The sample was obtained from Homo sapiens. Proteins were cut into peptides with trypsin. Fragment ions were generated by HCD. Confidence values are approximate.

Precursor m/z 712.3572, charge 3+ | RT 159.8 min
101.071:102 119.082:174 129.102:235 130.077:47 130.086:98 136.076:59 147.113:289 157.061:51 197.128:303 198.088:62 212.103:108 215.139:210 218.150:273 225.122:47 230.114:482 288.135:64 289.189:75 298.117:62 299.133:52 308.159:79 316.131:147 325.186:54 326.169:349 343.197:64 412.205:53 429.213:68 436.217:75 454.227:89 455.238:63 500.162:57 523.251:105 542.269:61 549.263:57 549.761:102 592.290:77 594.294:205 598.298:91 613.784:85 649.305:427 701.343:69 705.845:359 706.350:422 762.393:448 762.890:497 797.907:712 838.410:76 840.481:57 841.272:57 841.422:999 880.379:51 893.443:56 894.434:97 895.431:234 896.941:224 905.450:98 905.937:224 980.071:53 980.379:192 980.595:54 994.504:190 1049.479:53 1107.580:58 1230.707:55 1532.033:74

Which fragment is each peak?
mz,ion
147.113,y1
218.150,y2
289.189,y3
549.263,y10 2+
613.784,y11 2+
649.305,y12 2+
705.845,y13 2+
762.393,y14 2+
797.907,y15 2+
841.422,y16 2+
905.450,y17 2+
225.122,b2
326.169,b3
454.227,b4
129.102,y1-H2O
130.086,y1-NH3
896.941,y17-NH3 2+
308.159,b3-H2O
436.217,b4-H2O
523.251,b5-H2O
197.128,a2
706.350,parent-H2O 3+
212.103,int. TQ-H2O
215.139,int. IT
230.114,int. TQ
325.186,int. ITQ-H2O
343.197,int. ITQ
101.071,immonium Q
136.076,immonium Y
762.890,y14 2+ M+1

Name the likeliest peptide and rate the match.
{"(pyro)-QITQSALLAEARSDYSEAAK": "high"}

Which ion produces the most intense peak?
The signal at m/z 841.422 corresponds to y16 2+, namely the last 16 residues (SALLAEARSDYSEAAK), charge 2+.

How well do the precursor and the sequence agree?
A theoretical m/z of 712.3587 puts the error at -2.1 ppm.